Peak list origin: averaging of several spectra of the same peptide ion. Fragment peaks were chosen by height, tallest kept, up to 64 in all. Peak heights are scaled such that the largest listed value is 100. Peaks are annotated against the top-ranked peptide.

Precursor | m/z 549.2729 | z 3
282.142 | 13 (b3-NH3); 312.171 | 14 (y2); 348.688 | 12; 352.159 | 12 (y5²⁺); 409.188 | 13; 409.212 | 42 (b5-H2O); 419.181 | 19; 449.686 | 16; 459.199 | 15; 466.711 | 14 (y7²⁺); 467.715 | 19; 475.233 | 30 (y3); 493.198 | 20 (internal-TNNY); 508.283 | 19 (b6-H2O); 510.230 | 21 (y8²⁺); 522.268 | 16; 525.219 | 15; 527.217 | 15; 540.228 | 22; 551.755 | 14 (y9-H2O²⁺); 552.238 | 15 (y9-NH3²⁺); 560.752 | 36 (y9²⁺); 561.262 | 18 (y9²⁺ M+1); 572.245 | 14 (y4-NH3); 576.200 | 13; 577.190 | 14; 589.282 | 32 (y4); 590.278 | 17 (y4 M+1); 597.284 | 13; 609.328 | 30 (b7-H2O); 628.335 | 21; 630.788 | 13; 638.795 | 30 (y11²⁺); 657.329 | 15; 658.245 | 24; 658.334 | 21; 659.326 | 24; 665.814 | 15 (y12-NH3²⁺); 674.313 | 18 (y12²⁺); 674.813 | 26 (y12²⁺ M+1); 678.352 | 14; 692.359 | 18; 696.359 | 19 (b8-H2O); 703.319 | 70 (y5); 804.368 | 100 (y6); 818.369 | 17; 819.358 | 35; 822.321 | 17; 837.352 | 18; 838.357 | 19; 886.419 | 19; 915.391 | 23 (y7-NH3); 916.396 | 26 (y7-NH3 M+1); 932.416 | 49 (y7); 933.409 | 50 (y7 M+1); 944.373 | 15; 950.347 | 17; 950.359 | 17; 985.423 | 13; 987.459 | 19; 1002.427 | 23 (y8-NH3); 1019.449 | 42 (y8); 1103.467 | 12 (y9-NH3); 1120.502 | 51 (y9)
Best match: QVAAGVTSQTNNYHR (prob. 99%)
Theoretical neutral mass: 1644.7968 Da
Intensity explained: 62%
Bond coverage: 10 of 14

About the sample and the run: The sample analysed here came from Zea mays. The data were collected using CID fragmentation.